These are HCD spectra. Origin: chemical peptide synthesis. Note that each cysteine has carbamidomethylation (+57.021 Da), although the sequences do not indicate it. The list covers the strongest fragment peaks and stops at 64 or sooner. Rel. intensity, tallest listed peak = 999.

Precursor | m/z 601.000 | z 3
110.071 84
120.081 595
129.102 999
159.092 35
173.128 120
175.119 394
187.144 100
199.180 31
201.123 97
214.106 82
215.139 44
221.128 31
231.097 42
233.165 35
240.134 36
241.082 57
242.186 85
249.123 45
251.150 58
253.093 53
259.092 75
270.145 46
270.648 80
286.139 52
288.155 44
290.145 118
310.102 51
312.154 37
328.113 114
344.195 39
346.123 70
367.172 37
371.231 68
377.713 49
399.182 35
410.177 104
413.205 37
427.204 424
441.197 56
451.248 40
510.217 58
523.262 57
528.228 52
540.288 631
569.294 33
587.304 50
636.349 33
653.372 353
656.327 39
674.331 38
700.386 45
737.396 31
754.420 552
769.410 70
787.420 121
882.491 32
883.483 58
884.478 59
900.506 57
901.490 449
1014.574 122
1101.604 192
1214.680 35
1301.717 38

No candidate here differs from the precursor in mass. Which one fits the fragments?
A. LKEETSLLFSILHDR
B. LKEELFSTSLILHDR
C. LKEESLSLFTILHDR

C fits best. The b and y ion matches total 10 for A, 10 for B and 21 for C.

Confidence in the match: 95%
What each peak is:
immonium H: 110.07
immonium F: 120.08
int SL-CO: 173.13
y_1+: 175.12
int TI-CO: 187.14
int SL: 201.12
y_3++: 214.11
int TI: 215.14
int FT-CO: 221.13
int EE-CO: 231.10
int EE-H2O: 241.08
b_2+: 242.19
int FT: 249.12
int LH: 251.15
int HD: 253.09
int EE: 259.09
int SLS-H2O: 270.15
y_4++: 270.65
int SLS: 288.16
y_2+: 290.15
int EES-H2O: 328.11
int EES: 346.12
b_3+: 371.23
y_6++: 377.71
y_3-NH3+: 410.18
y_3+: 427.20
y_7++: 451.25
y_4-NH3+: 523.26
y_4+: 540.29
b_5-H2O+: 569.29
b_5+: 587.30
y_5-NH3+: 636.35
y_5+: 653.37
b_6+: 700.39
y_6-NH3+: 737.40
y_6+: 754.42
b_7-H2O+: 769.41
b_7+: 787.42
b_8-H2O+: 882.49
b_8-NH3+: 883.48
b_8+: 900.51
y_7+: 901.49
y_8+: 1014.57
y_9+: 1101.60
y_10+: 1214.68
y_11+: 1301.72